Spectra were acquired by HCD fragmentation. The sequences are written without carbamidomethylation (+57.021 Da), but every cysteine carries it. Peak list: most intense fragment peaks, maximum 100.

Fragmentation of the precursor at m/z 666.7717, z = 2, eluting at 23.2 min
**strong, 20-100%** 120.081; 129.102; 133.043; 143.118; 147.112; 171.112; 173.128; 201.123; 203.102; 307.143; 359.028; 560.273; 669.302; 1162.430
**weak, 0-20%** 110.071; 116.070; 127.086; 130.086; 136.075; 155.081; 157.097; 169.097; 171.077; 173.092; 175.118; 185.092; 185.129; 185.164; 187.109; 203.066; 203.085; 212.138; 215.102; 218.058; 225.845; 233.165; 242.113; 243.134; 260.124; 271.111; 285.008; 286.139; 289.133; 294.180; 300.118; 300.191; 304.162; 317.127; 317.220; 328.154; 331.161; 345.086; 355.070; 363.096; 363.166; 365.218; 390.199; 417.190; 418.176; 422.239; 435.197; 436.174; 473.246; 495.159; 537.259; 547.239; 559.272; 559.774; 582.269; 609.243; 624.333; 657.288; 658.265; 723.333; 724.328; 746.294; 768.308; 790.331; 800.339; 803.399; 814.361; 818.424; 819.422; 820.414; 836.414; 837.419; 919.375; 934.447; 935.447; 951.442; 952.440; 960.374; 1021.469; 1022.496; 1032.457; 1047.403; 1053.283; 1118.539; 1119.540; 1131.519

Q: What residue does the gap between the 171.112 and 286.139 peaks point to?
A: A difference of 115.027 is observed; it matches aspartate (D), residue mass 115.027.

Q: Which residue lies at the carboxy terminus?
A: It is lysine (K).

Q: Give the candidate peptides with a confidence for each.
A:
* AVDSCMSFQCK (0.99)

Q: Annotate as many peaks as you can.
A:
120.081 imm(F)
129.102 y1-H2O
130.086 y1-NH3
133.043 imm(C(cam))
143.118 a2
147.112 y1
171.112 b2
286.139 b3
289.133 y2-H2O
307.143 y2
345.086 int DSC-H2O
363.096 int DSC
363.166 int SFQ
417.190 y3-H2O
418.176 y3-NH3
435.197 y3
582.269 y4
669.302 y5
800.339 y6
960.374 y7
1047.403 y8
1162.430 y9